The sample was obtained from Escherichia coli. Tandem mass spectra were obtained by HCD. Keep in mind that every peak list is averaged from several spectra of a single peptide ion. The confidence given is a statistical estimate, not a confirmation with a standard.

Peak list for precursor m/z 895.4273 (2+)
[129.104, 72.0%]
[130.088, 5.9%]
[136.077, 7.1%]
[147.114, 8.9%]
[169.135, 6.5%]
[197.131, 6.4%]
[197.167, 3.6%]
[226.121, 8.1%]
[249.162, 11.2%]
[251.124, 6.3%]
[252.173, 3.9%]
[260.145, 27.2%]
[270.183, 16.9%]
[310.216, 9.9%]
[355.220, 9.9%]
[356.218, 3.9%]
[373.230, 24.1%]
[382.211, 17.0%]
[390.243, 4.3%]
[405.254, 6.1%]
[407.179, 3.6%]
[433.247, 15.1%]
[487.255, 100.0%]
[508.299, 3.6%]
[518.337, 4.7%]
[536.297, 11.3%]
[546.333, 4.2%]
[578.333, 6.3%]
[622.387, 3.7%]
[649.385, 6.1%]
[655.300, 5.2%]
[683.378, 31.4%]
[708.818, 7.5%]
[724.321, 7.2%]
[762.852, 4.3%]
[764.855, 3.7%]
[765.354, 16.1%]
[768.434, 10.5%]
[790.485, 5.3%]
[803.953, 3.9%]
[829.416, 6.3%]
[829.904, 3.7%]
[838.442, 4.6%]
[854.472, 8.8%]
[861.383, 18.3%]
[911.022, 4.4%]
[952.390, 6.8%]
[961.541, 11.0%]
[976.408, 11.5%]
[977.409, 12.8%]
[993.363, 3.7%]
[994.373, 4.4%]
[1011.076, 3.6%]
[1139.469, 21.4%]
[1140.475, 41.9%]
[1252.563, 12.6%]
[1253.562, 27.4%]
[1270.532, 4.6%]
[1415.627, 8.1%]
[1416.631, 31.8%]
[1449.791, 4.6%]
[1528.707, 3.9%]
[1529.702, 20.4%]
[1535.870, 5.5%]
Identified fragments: y1-H2O = 129.104, y1-NH3 = 130.088, immonium Y = 136.077, y1 = 147.114, b2 = 260.145, b3-H2O = 355.220, b3-H2O isotope = 356.218, b3 = 373.230, a4 = 508.299, b4 = 536.297, b5 = 649.385, y13^2+ = 829.904
Best hit: MKLYIYDHCPYCLK, probability 90%
Molecular formula: C83H124N18O20S3
Calculated monoisotopic mass: 1788.8401 Da
Share of listed intensity explained: 23%
Source protein: Glutaredoxin 2 (grxB, P0AC59)
Organism: Escherichia coli
Order taken from the database: Y6-L13